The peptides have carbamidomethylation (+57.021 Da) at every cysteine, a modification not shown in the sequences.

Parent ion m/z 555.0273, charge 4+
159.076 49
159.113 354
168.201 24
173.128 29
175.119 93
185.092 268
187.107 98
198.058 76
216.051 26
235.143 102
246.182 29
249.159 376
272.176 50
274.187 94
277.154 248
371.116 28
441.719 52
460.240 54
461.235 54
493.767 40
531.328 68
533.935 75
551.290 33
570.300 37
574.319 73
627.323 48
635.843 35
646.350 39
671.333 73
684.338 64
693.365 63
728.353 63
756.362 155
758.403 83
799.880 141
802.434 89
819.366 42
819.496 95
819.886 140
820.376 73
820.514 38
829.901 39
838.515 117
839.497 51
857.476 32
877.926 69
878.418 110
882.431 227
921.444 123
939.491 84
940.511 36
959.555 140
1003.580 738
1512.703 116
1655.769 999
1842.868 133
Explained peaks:
175.12,y1
274.19,y2
531.33,y4
646.35,y5
802.43,y7
939.49,y8
570.30,y10++
627.32,y11++
684.34,y12++
756.36,y14++
799.88,y15++
1655.77,y16
877.93,y17++
921.44,y18++
277.15,b2
819.89,y16-NH3++
249.16,a2
159.11,int. VS-CO
187.11,int. VS
What it could be:
* IYVSVGSGSNNAEHGVDKEVR - 99%
Calculated monoisotopic mass: 2216.0822 Da | Precursor mass error: -0.9 ppm | Protein: Glucose/arabinose dehydrogenase, beta-propeller fold (SAMN05444388_103413, A0A1M5LC69) | Residues: 202-222 | Measured neutral mass: 2216.080 Da | Order not shown by the fragments: I1-Y2, G8-S9, A12-E13, G15-V16, K18-E19

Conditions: The sample is from Flavobacterium johnsoniae. The sample: strain: CJ1827 (streptomycin-resistant derivative of ATCC 17061); material: cell lysate; medium: Casitone Yeast Extract (CYE); extract: anti-GFP co-immunoprecipitation after DSSO cross-linking. The peptides come from proteins digested with trypsin. Spectrometer: Q Exactive Plus. Fragment m/z values are singly charged equivalents where a charge could be assigned, and as recorded otherwise.